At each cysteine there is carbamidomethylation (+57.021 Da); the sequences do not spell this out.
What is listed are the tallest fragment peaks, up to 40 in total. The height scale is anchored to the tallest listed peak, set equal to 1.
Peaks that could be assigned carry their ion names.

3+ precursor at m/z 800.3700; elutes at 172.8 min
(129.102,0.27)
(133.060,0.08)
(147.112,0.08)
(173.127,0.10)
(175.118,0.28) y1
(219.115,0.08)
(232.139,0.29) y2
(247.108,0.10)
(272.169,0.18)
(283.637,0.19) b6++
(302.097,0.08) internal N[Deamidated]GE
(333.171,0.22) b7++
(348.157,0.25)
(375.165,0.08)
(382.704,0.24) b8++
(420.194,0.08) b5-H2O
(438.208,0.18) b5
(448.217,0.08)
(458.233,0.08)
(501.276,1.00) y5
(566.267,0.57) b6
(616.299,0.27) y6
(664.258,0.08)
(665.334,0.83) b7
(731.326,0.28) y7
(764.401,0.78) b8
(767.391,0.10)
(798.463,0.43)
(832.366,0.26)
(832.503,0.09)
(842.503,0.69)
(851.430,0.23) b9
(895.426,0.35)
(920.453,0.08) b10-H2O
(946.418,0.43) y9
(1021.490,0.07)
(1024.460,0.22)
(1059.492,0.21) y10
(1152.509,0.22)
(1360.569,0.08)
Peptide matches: {"HGGSVQVVSSTN[Deamidated]GELNTDDPTAGR": "99%"}
Modifications: deamidation on N12 | Theoretical neutral mass: 2398.0997 Da | Error: -4.8 ppm | Bonds covered: 12 of 23 | Precursor neutral mass: 2398.088 Da | Residues whose order the peaks leave open: H1-V5, S10-E14, N16-T17, P20-A22

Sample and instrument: Species sampled: Homo sapiens. Recorded for this sample: extract: multidrug inhibitor bead kinase enrichment; method: 2 m monolithic silica-C18 column, Q Exactive. The proteins underwent trypsin digestion. Fragmentation = HCD.